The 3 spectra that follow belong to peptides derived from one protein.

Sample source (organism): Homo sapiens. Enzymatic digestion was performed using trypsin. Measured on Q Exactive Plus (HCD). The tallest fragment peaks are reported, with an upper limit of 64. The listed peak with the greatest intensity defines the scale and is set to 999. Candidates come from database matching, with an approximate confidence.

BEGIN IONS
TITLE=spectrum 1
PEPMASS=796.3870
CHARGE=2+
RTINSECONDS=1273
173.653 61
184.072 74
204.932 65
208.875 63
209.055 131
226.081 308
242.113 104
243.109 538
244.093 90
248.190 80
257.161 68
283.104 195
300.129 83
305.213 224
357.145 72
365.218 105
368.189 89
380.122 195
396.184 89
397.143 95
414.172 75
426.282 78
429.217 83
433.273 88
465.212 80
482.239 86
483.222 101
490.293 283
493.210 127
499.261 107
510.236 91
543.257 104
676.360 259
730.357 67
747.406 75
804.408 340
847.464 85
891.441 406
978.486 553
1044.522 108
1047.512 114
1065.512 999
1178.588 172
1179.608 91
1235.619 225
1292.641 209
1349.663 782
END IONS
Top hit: NQGGGLSSSGAGEGQGPK[+4.0251]
P(correct): 99%
What each peak is: 1065.51 -> y12, 1349.66 -> y16, 978.49 -> y11, 243.11 -> b2, 891.44 -> y10, 804.41 -> y9, 226.08 -> b2-NH3, 490.29 -> y5, 676.36 -> y7, 1235.62 -> y14, 305.21 -> y3, 1292.64 -> y15, 283.10 -> b3-NH3, 1178.59 -> y13, 1047.51 -> y12-H2O, 397.14 -> b5-NH3, 510.24 -> b6-NH3, 244.09 -> internal GEG, 433.27 -> y4, 300.13 -> b3, 248.19 -> y2, 414.17 -> b5, 747.41 -> y8, 357.15 -> b4, 730.36 -> y8-NH3

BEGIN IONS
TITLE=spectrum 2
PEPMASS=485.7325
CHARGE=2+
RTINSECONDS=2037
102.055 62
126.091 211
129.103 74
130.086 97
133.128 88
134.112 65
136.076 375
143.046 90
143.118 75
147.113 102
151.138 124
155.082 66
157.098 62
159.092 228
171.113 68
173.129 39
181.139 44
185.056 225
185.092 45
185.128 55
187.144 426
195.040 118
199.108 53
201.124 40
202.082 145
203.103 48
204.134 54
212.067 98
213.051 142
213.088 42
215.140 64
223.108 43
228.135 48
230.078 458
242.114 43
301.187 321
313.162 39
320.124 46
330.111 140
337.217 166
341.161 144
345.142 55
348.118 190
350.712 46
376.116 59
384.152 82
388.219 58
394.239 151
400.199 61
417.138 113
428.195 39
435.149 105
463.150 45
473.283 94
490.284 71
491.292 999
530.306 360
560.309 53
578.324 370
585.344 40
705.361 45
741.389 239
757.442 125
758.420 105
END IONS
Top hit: DNYSPGWK[+4.0251]
P(correct): 99%
What each peak is: 491.29 -> y4, 230.08 -> b2, 136.08 -> Y immonium, 578.32 -> y5, 741.39 -> y6, 159.09 -> W immonium, 337.22 -> y2, 394.24 -> y3, 202.08 -> a2, 341.16 -> internal PGW, 213.05 -> b2-NH3, 151.14 -> y1, 212.07 -> b2-H2O, 473.28 -> y4-H2O, 133.13 -> y1-H2O, 155.08 -> internal PG, 134.11 -> y1-NH3, 157.10 -> internal SP-CO, 376.12 -> b3-NH3, 560.31 -> y5-H2O, 185.09 -> internal SP, 463.15 -> b4-NH3, 242.11 -> internal SPG, 428.20 -> internal SPGW

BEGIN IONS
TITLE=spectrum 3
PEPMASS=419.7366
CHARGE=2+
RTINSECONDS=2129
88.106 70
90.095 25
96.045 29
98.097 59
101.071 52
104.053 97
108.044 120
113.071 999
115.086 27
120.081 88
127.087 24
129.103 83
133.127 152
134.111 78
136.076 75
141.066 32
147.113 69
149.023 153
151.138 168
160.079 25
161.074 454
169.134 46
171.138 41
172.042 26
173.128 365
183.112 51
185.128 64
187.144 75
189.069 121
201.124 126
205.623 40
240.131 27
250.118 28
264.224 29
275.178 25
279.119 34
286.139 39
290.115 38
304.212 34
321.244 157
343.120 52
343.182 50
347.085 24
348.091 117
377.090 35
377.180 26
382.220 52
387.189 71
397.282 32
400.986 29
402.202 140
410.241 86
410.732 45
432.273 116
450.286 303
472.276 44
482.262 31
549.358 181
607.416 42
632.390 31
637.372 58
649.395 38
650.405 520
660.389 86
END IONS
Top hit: GMTVEGLK[+4.0251]
P(correct): 99%
What each peak is: 650.41 -> y6, 161.07 -> a2, 450.29 -> y4, 549.36 -> y5, 151.14 -> y1, 321.24 -> y3, 133.13 -> y1-H2O, 189.07 -> b2, 432.27 -> y4-H2O, 104.05 -> M immonium, 134.11 -> y1-NH3, 387.19 -> internal TVEG, 382.22 -> y7-H2O++, 410.73 -> p-H2O++, 286.14 -> internal VEG, 290.12 -> b3, 304.21 -> y3-NH3, 632.39 -> y6-H2O, 264.22 -> y2, 275.18 -> y5++

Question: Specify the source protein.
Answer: Bifunctional glutamate/proline--tRNA ligase (EPRS1, P07814).